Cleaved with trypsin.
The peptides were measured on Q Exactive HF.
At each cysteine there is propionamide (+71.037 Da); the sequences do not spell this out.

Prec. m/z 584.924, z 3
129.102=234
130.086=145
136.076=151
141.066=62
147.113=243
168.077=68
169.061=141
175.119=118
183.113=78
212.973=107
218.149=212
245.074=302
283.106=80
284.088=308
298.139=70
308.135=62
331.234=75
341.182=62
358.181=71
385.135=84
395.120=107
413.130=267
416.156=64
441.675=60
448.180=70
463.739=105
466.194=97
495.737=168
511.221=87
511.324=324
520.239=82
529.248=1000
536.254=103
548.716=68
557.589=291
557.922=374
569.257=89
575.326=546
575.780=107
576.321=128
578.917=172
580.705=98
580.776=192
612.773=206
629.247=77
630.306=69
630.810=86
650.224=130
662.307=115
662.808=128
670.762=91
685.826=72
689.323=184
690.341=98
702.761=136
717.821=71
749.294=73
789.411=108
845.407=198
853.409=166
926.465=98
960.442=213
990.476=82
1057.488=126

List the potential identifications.
QGDEVSM(+15.99)HYDPM(+15.99)IAK
Confidence: very strong

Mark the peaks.
147.113 = y1 | 218.149 = y2 | 331.234 = y3 | 575.326 = y5 | 690.341 = y6 | 853.409 = y7 | 990.476 = y8 | 495.737 = y8 2+ | 569.257 = y9 2+ | 612.773 = y10 2+ | 662.307 = y11 2+ | 129.102 = y1-H2O | 130.086 = y1-NH3 | 511.324 = y5-CH4SO | 789.411 = y7-CH4SO | 463.739 = y8-CH4SO 2+ | 580.776 = y10-CH4SO 2+ | 630.306 = y11-CH4SO 2+ | 717.821 = y12-H2O 2+ | 168.077 = b2-H2O | 169.061 = b2-NH3 | 283.106 = b3-H2O | 284.088 = b3-NH3 | 413.130 = b4-NH3 | 511.221 = b5-H2O | 441.675 = b8-H2O 2+ | 629.247 = b11-H2O 2+ | 702.761 = b12-H2O 2+ | 578.917 = p-H2O 3+ | 358.181 = internal PM(+15.99)I | 416.156 = internal HYD | 136.076 = immonium Y | 630.810 = y11-CH4SO 2+ isotope | 662.808 = y11 2+ isotope

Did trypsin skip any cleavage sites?
Zero.

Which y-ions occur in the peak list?
y1, y2, y3, y5, y6, y7, y8, y9, y10 and y11.